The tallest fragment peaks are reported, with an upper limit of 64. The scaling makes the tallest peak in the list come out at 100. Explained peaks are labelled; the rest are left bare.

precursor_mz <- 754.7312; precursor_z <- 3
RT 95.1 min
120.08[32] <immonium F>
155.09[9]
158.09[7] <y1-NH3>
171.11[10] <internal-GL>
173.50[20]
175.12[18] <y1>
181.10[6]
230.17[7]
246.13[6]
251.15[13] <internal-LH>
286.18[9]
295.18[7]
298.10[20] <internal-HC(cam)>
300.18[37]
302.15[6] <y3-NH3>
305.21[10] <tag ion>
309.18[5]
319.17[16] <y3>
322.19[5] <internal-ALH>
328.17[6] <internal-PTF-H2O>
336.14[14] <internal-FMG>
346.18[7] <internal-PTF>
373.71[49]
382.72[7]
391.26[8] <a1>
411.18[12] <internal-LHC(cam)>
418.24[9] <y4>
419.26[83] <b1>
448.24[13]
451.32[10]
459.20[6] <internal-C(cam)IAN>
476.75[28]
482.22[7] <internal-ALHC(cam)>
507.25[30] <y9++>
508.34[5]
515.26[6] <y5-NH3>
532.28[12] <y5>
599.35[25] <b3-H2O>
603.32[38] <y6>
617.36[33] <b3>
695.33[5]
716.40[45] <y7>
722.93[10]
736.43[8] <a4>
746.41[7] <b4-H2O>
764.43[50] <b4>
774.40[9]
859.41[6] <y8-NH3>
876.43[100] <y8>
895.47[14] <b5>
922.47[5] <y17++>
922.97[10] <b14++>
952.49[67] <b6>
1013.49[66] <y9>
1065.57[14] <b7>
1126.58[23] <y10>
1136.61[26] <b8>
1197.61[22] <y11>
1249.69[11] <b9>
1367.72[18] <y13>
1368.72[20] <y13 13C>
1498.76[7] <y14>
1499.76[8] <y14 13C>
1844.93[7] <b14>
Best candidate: (tmtpro)-NPTFMGLALHC(cam)IANVGSR - almost certain, 99%
Modified residues: a TMTpro tag on the N-terminus and carbamidomethylation on C11; Formula: C92[13C]7H161N27[15N]2O27S2; Mass error: -0.7 ppm; Cleavages seen: 15 of 17; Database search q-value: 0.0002; Organism: Rattus norvegicus; Precursor neutral mass: 2261.172 Da; Stretches of unproven order: P2-T3, G16-S17

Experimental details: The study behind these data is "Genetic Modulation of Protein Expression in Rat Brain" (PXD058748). The analysed material came from Rattus norvegicus. Experimental condition: material: whole brain. The proteins were cleaved with trypsin. Run on Orbitrap Fusion, fragmented with HCD.